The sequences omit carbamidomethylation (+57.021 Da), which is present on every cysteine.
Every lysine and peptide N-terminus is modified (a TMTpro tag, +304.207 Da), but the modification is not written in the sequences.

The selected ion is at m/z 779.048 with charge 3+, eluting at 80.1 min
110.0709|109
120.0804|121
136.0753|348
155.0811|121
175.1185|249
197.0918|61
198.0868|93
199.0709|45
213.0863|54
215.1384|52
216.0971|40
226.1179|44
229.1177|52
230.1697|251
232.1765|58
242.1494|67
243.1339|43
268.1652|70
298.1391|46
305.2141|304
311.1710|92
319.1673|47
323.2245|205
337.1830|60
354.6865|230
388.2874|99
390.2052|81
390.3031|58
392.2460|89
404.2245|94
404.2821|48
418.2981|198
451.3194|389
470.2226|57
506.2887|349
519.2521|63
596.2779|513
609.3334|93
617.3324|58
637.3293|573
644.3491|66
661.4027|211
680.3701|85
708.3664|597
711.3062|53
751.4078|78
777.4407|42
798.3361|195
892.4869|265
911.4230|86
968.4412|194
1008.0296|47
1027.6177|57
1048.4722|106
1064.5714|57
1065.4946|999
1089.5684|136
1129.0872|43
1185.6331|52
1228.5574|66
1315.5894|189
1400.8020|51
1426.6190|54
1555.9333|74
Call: SNMAALQSYPGLSDSGYNR [very high]
Calculated mass: 2334.1235 Da | Backbone bonds with an ion: 14 of 18 | From protein: T-box transcription factor TBX15 (Tbx15, O70306) | Position in protein: 405-423 | Protein's organism: Mus musculus | Order not shown by the fragments: A5-L6, S15-N18
Identified fragments:
136.0753 Y immonium
155.0811 int PG
175.1185 y1
198.0868 int QS-H2O
216.0971 int QS
242.1494 int LQ
268.1652 int PGL
305.2141 whole tag
392.2460 b1
470.2226 int PGLSD
506.2887 b2
596.2779 y5
609.3334 a3
637.3293 b3
680.3701 a4
708.3664 b4
711.3062 y6
798.3361 y7
892.4869 b6
911.4230 y8
968.4412 y9
1048.4722 y10-NH3
1065.4946 y10
1089.5684 b8-H2O
1228.5574 y11
1315.5894 y12
1426.6190 y13-NH3

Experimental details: The biological material was derived from Mus musculus. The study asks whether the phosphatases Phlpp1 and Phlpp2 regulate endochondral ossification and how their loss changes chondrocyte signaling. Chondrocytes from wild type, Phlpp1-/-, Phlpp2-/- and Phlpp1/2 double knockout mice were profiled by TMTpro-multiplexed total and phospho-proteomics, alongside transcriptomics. Conditions of this sample: material: chondrocytes; extract: total protein (unenriched); fraction: 04. Protein digestion was performed with trypsin. The mass spectrometer used for acquisition was Orbitrap Fusion Lumos.